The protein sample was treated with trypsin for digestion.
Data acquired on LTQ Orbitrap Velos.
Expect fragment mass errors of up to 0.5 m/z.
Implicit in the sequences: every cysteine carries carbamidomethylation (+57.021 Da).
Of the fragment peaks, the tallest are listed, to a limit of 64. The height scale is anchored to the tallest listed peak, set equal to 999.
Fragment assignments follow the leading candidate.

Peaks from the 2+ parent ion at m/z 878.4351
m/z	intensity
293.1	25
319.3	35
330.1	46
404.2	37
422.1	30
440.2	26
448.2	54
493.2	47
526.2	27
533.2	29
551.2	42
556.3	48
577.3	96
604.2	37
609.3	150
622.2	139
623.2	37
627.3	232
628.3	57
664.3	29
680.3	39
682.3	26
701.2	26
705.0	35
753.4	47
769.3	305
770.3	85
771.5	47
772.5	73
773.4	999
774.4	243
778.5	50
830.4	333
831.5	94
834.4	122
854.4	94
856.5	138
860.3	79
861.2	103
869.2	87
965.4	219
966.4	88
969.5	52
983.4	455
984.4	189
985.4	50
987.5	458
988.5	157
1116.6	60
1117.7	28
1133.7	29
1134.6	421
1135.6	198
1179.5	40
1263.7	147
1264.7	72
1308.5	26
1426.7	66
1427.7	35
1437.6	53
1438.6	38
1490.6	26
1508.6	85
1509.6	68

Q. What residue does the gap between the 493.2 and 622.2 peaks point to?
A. A residue mass of 129.0, that of glutamate (E), matches the observed gap of 129.0.

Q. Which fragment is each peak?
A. y3+ +APK[+4.0251] = 319.3; y4+ +E = 448.2; y5+ +E = 577.3; y7+ +PV = 773.4; y9+ +LT = 987.5; y10+ +F = 1134.6; y11+ +E = 1263.7; y12+ +Y = 1426.7; y13++ +E = 778.5; b3+ +AEE = 330.1; b4+ +Y = 493.2; b5+ +E = 622.2; b6+ +F = 769.3; b8+ +LT = 983.4; b10+ +PV = 1179.5; b11+ +E = 1308.5; b12+ +E = 1437.6; b13+ +A = 1508.6; y8-H2O+ = 856.5; y9-H2O+ = 969.5; y10-H2O+ = 1116.6; b5-H2O+ = 604.2; b8-H2O+ = 965.4; b13-H2O+ = 1490.6; a7+ = 854.4; precursor-H2O++ = 869.2; b5+ isotope = 623.2; b6+ isotope = 770.3; y7+ isotope = 774.4; b8-H2O+ isotope = 966.4; b8+ isotope = 984.4; y9+ isotope = 988.5; y10+ isotope = 1135.6; y11+ isotope = 1264.7; y12+ isotope = 1427.7; b12+ isotope = 1438.6; b13+ isotope = 1509.6

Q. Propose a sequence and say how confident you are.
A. AEEYEFLTPVEEAPK[+4.0251] [99%]